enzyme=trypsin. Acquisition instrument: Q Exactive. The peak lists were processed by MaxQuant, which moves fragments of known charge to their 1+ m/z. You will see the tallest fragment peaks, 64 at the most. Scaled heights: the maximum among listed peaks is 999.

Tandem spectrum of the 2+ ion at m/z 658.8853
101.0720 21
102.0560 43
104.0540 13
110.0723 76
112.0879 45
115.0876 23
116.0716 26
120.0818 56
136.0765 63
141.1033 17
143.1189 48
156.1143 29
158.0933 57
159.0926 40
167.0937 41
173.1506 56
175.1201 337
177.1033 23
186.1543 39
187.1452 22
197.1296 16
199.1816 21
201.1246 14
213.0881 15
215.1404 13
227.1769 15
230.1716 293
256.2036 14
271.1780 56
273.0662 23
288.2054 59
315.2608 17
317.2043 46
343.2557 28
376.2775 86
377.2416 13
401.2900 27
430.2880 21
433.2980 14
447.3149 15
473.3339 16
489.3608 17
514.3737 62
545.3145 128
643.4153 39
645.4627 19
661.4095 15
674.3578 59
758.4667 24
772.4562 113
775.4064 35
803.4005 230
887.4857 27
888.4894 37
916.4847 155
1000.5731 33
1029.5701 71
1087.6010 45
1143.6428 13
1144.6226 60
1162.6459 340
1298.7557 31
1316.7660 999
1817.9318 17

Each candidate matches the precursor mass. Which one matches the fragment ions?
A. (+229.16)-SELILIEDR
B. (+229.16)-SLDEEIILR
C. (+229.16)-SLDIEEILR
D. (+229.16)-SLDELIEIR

B
For the b and y ions, the match counts are 3 for A, 15 for B, 11 for C and 11 for D.

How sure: very high
Ion assignments:
102.06 immonium E
112.09 immonium R-NH3
158.09 y(1)-NH3
175.12 y(1)
230.17 cleaved tag
271.18 y(2)-NH3
288.21 y(2)
317.20 b(1)
401.29 y(3)
430.29 b(2)
514.37 y(4)
545.31 b(3)
643.42 y(5)
674.36 b(4)
772.46 y(6)
775.41 a(5)
803.40 b(5)
887.49 y(7)
888.49 a(6)
916.48 b(6)
1000.57 y(8)
1029.57 b(7)
1316.77 precursor